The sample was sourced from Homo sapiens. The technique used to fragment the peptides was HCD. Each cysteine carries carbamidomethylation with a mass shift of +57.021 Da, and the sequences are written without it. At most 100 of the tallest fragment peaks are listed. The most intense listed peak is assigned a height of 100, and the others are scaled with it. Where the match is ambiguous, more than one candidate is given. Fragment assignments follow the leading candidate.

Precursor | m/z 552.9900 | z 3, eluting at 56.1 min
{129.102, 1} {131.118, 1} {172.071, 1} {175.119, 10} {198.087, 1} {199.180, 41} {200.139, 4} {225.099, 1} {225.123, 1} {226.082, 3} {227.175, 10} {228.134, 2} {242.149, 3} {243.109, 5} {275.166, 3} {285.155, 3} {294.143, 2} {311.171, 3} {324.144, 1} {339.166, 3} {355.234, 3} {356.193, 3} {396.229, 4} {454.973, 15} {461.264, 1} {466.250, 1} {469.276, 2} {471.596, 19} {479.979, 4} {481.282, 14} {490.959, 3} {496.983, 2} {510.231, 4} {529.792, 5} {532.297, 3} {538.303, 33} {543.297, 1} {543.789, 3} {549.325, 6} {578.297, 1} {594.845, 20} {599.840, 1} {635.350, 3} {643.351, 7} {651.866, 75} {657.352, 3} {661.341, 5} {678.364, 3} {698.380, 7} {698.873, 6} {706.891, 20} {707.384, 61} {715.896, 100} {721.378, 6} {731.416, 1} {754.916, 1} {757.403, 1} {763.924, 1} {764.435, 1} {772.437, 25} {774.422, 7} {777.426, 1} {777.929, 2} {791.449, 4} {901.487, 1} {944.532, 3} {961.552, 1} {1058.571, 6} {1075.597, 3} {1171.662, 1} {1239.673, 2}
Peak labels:
ion	m/z
int. NG	172.071
y1	175.119
a2	199.180
int. NI-CO	200.139
b2	227.175
int. NI	228.134
int. LQ	242.149
int. QN	243.109
y4²⁺	275.166
int. ING	285.155
b3	355.234
int. LQN	356.193
y6²⁺	396.229
y3-NH3	461.264
b4	469.276
y8²⁺	481.282
y9-NH3²⁺	529.792
y4-NH3	532.297
y9²⁺	538.303
y4	549.325
y10²⁺	594.845
y11-NH3²⁺	643.351
y11²⁺	651.866
y5-NH3	661.341
y5	678.364
y12-H2O²⁺	706.891
y12-NH3²⁺	707.384
y12²⁺	715.896
y13-NH3²⁺	763.924
y13²⁺	772.437
y6-NH3	774.422
y6	791.449
y8-NH3	944.532
y8	961.552
y9-NH3	1058.571
y9	1075.597
y10-NH3	1171.662
Best match: LLQNINGIIEAFRR [0.99]
Precursor error: +0.6 ppm
Cleavages seen: 10 of 13
Taxon: Homo sapiens
Neutral mass: 1655.948 Da